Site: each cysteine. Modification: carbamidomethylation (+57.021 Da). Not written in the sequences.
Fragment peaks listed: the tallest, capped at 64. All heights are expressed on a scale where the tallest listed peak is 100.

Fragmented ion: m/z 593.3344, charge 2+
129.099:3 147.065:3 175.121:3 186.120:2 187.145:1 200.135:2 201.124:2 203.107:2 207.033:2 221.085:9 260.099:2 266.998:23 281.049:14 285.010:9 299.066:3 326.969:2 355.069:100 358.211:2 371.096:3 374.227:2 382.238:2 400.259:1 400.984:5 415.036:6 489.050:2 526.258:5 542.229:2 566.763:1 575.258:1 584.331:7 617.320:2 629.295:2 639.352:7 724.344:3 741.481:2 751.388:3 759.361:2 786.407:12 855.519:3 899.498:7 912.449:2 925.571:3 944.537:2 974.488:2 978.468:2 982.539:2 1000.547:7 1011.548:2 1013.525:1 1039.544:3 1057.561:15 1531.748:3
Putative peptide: KGTLFLTSYR
Probability correct: 0.99
Runners-up: none
PTMs: none | Chemical formula: C55H88N14O15 | Monoisotopic mass: 1184.6554 Da | Error: -0.9 ppm | Intensity explained: 23% | Bonds covered: 7 of 9 | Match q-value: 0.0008 | Precursor neutral mass: 1184.654 Da | Stretches of unproven order: T7-Y9
Peaks accounted for:
  175.121 y1 +R
  526.258 y4 +TSY
  639.352 y5 +L
  786.407 y6 +F
  899.498 y7 +L
  1000.547 y8 +T
  1057.561 y9 +G
  400.259 b4
  1011.548 b9
  982.539 y8-H2O
  1039.544 y9-H2O
  382.238 b4-H2O
  584.331 parent-H2O^2

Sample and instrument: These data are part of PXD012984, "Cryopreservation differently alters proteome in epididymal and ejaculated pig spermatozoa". The sample under study is from Sus scrofa domesticus. The sample: material: spermatozoa. The sample was digested using trypsin. The data come from TripleTOF 5600.